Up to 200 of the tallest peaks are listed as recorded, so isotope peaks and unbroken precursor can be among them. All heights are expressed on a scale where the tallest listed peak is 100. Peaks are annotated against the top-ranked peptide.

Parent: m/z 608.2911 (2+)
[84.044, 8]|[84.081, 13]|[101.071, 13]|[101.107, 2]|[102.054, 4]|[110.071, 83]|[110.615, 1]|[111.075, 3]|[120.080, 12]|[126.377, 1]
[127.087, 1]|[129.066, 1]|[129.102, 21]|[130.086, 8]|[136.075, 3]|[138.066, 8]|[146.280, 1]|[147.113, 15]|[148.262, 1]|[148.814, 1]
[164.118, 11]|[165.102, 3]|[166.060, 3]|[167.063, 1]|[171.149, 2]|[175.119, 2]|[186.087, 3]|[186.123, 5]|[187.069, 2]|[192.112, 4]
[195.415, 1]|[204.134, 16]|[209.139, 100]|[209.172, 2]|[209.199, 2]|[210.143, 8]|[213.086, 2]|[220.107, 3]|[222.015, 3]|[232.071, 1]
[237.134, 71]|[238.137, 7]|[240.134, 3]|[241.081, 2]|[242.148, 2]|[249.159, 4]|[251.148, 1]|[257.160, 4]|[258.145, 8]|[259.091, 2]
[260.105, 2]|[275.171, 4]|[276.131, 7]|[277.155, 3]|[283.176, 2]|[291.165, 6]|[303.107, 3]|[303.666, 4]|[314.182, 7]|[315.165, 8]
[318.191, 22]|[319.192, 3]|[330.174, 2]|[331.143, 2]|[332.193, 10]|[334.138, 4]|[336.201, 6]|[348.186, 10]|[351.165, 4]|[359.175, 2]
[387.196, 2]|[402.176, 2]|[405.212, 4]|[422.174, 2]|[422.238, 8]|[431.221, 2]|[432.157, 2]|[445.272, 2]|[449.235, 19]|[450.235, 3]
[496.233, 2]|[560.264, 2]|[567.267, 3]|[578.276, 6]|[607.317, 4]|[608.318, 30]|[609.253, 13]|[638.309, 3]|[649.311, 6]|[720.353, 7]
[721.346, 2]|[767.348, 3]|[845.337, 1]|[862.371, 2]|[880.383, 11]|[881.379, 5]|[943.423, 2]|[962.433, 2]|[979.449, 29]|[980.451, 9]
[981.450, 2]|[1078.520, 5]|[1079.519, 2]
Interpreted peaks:
147.113: y(1) +K
204.134: y(2) +G
291.165: y(3) +S
348.186: y(4) +G
449.235: y(5) +T
578.276: y(6) +E
649.311: y(7) +A
720.353: y(8) +A
880.383: y(9) +C[Carbamidomethyl]
979.449: y(10) +V
1078.520: y(11) +V
237.134: b(2) +HV
336.201: b(3) +V
496.233: b(4) +C[Carbamidomethyl]
567.267: b(5) +A
638.309: b(6) +A
767.348: b(7) +E
129.102: y(1)-H2O
130.086: y(1)-NH3
186.123: y(2)-H2O
330.174: y(4)-H2O
431.221: y(5)-H2O
560.264: y(6)-H2O
862.371: y(9)-H2O
962.433: y(10)-NH3
318.191: b(3)-H2O
209.139: a(2)
260.105: internal-VC[Carbamidomethyl]
331.143: internal-VC[Carbamidomethyl]A
359.175: internal-VVC[Carbamidomethyl]
432.157: internal-C[Carbamidomethyl]AAE
84.044: immonium E-H2O
84.081: immonium K-NH3
101.107: immonium K
102.054: immonium E
110.071: immonium H
111.075: immonium H M+1
210.143: a(2) M+1
238.137: b(2) M+1
319.192: b(3)-H2O M+1
450.235: y(5) M+1
881.379: y(9) M+1
980.451: y(10) M+1
981.450: y(10) M+2
1079.519: y(11) M+1
Match: HVVC[Carbamidomethyl]AAETGSGK [99%]
Chemical formula: C49H82N16O18S
Calculated mass: 1214.5714 Da
Explained intensity: 69%
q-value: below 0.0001
Protein: Probable ATP-dependent RNA helicase DDX28 (DDX28, Q9NUL7)
Species: Homo sapiens
Neutral mass: 1214.568 Da
Residues the ladder does not order: none

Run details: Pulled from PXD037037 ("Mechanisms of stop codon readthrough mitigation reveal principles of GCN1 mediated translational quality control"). The study covers Caenorhabditis elegans and Homo sapiens. The protease here was trypsin. Instrument: Q Exactive HF, HCD.